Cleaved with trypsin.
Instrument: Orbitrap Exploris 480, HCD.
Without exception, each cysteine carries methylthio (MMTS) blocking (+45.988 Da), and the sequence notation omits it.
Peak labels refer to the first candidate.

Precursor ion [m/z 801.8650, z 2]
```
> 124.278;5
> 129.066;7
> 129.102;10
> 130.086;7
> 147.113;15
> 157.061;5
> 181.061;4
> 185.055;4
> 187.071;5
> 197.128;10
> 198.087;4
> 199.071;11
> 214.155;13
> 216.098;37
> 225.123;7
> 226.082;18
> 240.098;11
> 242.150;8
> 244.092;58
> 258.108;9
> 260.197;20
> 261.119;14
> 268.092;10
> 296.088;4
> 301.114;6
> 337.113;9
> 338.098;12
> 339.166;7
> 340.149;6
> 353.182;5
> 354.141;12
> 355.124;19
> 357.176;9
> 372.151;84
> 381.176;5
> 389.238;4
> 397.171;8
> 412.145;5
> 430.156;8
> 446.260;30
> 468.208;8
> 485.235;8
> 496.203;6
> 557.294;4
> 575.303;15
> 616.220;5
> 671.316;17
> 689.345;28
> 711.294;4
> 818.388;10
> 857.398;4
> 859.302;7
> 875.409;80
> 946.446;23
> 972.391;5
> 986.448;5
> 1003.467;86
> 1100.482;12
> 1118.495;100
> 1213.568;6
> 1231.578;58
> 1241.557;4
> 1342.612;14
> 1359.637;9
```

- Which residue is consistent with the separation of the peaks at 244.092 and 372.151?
  Delta = 128.059; match: glutamine (Q) (residue mass 128.059).

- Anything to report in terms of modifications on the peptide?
  No modifications to list.

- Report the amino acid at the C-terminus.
  Lysine, written K.

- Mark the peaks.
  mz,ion
1118.495,y11
1003.467,y10
372.151,b3
875.409,y8
244.092,b2
1231.578,y12
216.098,a2
446.260,y4
689.345,y6
946.446,y9
260.197,y2
355.124,b3-NH3
226.082,b2-H2O
671.316,y13-H2O++
575.303,y5
147.113,y1
1342.612,y13-NH3
214.155,int(QL-CO)
354.141,b3-H2O
1100.482,y11-H2O
240.098,int(EQ-H2O)
818.388,y7
129.102,y1-H2O
1359.637,y13
357.176,int(QLD)
258.108,int(EQ)
485.235,b4
430.156,int(GENE)
468.208,b4-NH3
242.150,int(QL)
130.086,y1-NH3
129.066,int(GA)
301.114,int(GEN)
1213.568,y12-H2O
187.071,int(GE)
986.448,y10-NH3
389.238,y3
557.294,y5-H2O
857.398,y8-H2O
711.294,b7-NH3

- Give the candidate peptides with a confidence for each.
  NEQLDGAGENEGELK 0.99

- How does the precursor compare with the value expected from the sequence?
  -0.9 ppm, based on a calculated m/z of 801.8657.

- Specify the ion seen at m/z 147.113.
  Ion y1 is the peak at m/z 147.113: the last residue (K), charge 1+.

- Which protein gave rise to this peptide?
  Uncharacterized protein (AXG93_4360s1130, A0A176W1C0), residues 177 to 191.